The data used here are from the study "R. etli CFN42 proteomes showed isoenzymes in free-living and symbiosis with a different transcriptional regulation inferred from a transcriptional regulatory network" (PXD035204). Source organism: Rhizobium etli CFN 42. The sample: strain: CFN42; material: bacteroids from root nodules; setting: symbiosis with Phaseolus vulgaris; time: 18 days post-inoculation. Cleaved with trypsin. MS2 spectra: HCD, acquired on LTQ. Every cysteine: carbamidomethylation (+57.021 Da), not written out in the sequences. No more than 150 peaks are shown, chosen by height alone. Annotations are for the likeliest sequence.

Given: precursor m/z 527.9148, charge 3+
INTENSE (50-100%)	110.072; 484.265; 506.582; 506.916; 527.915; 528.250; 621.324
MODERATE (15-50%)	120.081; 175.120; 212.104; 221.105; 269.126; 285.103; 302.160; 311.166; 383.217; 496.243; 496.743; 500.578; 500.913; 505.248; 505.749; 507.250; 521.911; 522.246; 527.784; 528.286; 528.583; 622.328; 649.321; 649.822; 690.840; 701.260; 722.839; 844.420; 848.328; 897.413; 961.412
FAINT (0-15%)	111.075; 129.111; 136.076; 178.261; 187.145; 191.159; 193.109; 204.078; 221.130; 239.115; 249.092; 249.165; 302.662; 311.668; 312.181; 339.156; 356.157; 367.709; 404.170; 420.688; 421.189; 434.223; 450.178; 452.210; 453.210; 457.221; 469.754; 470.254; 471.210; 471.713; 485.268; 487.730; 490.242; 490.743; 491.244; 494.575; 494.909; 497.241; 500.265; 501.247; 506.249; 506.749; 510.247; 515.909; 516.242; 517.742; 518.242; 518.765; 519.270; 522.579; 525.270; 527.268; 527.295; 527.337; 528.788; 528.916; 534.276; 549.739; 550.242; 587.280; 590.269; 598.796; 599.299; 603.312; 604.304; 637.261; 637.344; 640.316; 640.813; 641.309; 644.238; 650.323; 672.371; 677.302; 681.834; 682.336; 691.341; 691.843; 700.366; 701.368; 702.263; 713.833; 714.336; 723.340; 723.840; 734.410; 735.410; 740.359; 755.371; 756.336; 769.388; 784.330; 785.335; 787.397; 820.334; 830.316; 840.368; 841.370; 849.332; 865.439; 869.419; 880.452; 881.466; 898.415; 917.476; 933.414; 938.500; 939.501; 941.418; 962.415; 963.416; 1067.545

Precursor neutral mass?
The m/z less the proton mass (1.00728), all multiplied by 3, is 1580.723 Da.

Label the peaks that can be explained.
y1 +R (175.120); y2 +H (312.181); y3 +A (383.217); y4 +T (484.265); y5 +H (621.324); y5++ (311.166); y6 +L (734.410); y6++ (367.709); y8 +GF (938.500); y8++ (469.754); y9 +E (1067.545); y9++ (534.276); y10++ +E (598.796); y11++ +T (649.321); y12++ +M[Oxidation] (722.839); b2 +HM[Oxidation] (285.103); b5 +TEE (644.238); b6 +G (701.260); b7 +F (848.328); b8 +L (961.412); b9++ +H (549.739); y5-H2O (603.312); y5-NH3 (604.304); y5-H2O++ (302.160); y9-H2O++ (525.270); y11-H2O++ (640.316); y12-CH4SO++ (690.840); y12-H2O++ (713.833); b2-CH4SO (221.105); b4-H2O++ (249.092); b6-CH4SO (637.261); b7-CH4SO (784.330); b7-H2O (830.316); b8-CH4SO (897.413); a7 (820.334); a8 (933.414); precursor-CH4SO+++ (506.582); precursor-H2O+++ (521.911); precursor+++ (527.915); int. HT (239.115); imm. H (110.072); imm. F (120.081); imm. H M+1 (111.075); y5-H2O++ M+1 (302.662); y5++ M+1 (311.668); y8++ M+1 (470.254); y4 M+1 (485.268); precursor-CH4SO+++ M+1 (506.916); precursor-CH4SO+++ M+2 (507.250); precursor-H2O+++ M+1 (522.246); precursor-H2O+++ M+2 (522.579); precursor+++ M+1 (528.250); precursor+++ M+2 (528.583); precursor+++ M+3 (528.916); b9++ M+1 (550.242); y10++ M+1 (599.299); y5 M+1 (622.328); y11-H2O++ M+1 (640.813); y11-H2O++ M+2 (641.309); y11++ M+1 (649.822); y11++ M+2 (650.323); y12-CH4SO++ M+1 (691.341); y12-CH4SO++ M+2 (691.843); b6 M+1 (702.263); y12-H2O++ M+1 (714.336); y12++ M+1 (723.340); y12++ M+2 (723.840); y6 M+1 (735.410); b7-CH4SO M+1 (785.335); b7 M+1 (849.332); b8-CH4SO M+1 (898.415); y8 M+1 (939.501); b8 M+1 (962.415); b8 M+2 (963.416)

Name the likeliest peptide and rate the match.
1) HM[Oxidation]TEEGFLHTAHR: 99%

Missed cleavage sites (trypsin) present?
No missed sites.